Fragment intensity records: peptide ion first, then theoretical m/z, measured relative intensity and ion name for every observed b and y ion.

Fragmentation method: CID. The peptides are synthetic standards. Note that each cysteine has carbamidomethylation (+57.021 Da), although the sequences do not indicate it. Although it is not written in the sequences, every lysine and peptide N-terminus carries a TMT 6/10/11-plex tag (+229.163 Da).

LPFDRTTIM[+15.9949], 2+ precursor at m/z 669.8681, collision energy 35
279.137/20 <y2>; 343.254/639 <b1>; 429.755/60 <b5^2+>; 440.307/10 <b2>; 480.279/30 <b6^2+>; 481.233/20 <y4>; 498.745/20 <y8^2+>; 530.803/240 <b7^2+>; 587.375/500 <b3>; 702.402/440 <b4>
752.361/20 <y6>; 858.503/10 <b5>; 899.429/20 <y7>; 996.482/999 <y8>; 1060.599/20 <b7>; 1173.683/30 <b8>

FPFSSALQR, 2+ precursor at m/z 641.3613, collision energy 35
377.239/320 <b1>; 574.331/20 <y5>; 621.360/30 <b3>; 661.363/30 <y6>; 708.392/30 <b4>; 795.424/40 <b5>; 808.431/30 <y7>; 866.461/120 <b6>; 905.484/999 <y8>; 979.545/100 <b7>
1107.604/80 <b8>

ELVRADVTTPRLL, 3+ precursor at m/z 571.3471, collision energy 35
245.186/20 <y2>; 350.721/20 <y6^2+>; 359.213/70 <b1>; 364.237/60 <b4^2+>; 399.755/20 <b5^2+>; 400.255/50 <y7^2+>; 401.287/10 <y3>; 457.769/999 <y8^2+>; 472.297/140 <b2>; 493.287/30 <y9^2+>
498.340/130 <y4>; 506.803/240 <b7^2+>; 557.327/220 <b8^2+>; 599.388/60 <y5>; 607.851/80 <b9^2+>; 620.872/30 <y11^2+>; 656.377/20 <b10^2+>; 677.414/70 <y12^2+>; 700.435/150 <y6>; 727.466/50 <b4>
734.428/40 <b11^2+>; 798.503/10 <b5>; 799.504/350 <y7>; 913.530/10 <b6>; 914.531/20 <y8>; 985.568/70 <y9>

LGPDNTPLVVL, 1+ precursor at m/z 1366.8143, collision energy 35
400.276/10 <b2>; 540.376/40 <y5>; 612.355/529 <b4>; 726.398/190 <b5>; 827.446/539 <b6>; 924.499/20 <b7>; 967.546/20 <y9>; 1024.567/90 <y10>; 1037.583/330 <b8>; 1136.651/969 <b9>
1235.720/999 <b10>

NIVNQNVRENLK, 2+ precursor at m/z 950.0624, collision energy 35
344.213/528 <b1>; 376.276/565 <y1>; 457.297/641 <b2>; 489.360/264 <y2>; 551.333/19 <y7^2+>; 556.366/622 <b3>; 584.343/57 <b8^2+>; 603.403/452 <y3>; 615.362/38 <y8^2+>; 648.865/113 <b9^2+>
670.409/377 <b4>; 672.383/132 <y9^2+>; 705.886/358 <b10^2+>; 721.917/113 <y10^2+>; 732.445/339 <y4>; 762.428/189 <b11^2+>; 778.460/226 <y11^2+>; 798.467/245 <b5>; 888.546/584 <y5>; 912.510/339 <b6>
987.615/170 <y6>; 1011.578/339 <b7>; 1101.658/339 <y7>; 1167.680/245 <b8>; 1229.716/339 <y8>; 1296.722/471 <b9>; 1343.759/999 <y9>; 1410.765/283 <b10>; 1442.828/867 <y10>; 1523.849/528 <b11>
1555.912/264 <y11>